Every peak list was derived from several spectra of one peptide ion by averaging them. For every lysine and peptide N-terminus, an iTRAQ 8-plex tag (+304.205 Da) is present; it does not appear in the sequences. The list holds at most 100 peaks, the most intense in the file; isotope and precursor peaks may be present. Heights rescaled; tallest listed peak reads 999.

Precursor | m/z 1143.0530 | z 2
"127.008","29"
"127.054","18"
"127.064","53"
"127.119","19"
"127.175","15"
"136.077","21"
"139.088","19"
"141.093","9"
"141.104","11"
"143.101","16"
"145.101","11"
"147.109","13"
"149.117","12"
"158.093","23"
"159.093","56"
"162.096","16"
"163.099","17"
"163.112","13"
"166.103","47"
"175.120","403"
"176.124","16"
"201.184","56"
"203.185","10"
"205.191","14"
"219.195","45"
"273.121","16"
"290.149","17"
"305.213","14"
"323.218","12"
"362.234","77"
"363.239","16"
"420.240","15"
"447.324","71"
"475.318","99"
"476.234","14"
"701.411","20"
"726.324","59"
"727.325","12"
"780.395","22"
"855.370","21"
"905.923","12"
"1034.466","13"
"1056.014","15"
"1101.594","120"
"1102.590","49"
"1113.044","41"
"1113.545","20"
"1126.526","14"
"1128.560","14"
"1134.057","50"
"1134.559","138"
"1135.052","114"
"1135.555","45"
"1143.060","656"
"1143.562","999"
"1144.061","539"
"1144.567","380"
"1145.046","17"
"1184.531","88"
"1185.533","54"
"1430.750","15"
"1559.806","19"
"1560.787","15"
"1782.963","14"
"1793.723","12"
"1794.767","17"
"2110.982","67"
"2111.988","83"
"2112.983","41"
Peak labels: y1 +R = 175.120; y2 +D = 290.149; y3 +W = 476.234; y5 +SY = 726.324; y6 +E = 855.370; y9 +SLE = 1184.531; y14++ = 905.923; b1 +G = 362.234; b2 +L = 475.318; b4 +PE = 701.411; b7 +RED = 1101.594; b10 +SLE = 1430.750; b11 +E = 1559.806; b11++ = 780.395; b15 = 2110.982; b15++ = 1056.014; y1-NH3 = 158.093; y2-NH3 = 273.121; y14-NH3 = 1793.723; a2 = 447.324; precursor-H2O++ = 1134.057; precursor-NH3++ = 1134.559; precursor++ = 1143.060; immonium Y = 136.077; immonium W = 159.093; tag ion = 305.213; y1 isotope = 176.124; b1 isotope = 363.239; y5 isotope = 727.325; b7 isotope = 1102.590; precursor-NH3++ isotope = 1135.052; precursor-NH3++ 2nd isotope = 1135.555; precursor++ isotope = 1143.562; precursor++ 2nd isotope = 1144.061; precursor++ 3rd isotope = 1144.567; y9 isotope = 1185.533; b11 isotope = 1560.787; b15 isotope = 2111.988; b15 2nd isotope = 2112.983
Peptide: GLPEREDSLEESYWDR
Certainty: 99%
Bonds covered: 9 of 15 | Protein's organism: Escherichia coli | Order not fixed by the main ion series: P3-E4, R5-D7, S8-E10, S12-Y13

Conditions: The sample was sourced from Escherichia coli. The fragmentation method was HCD.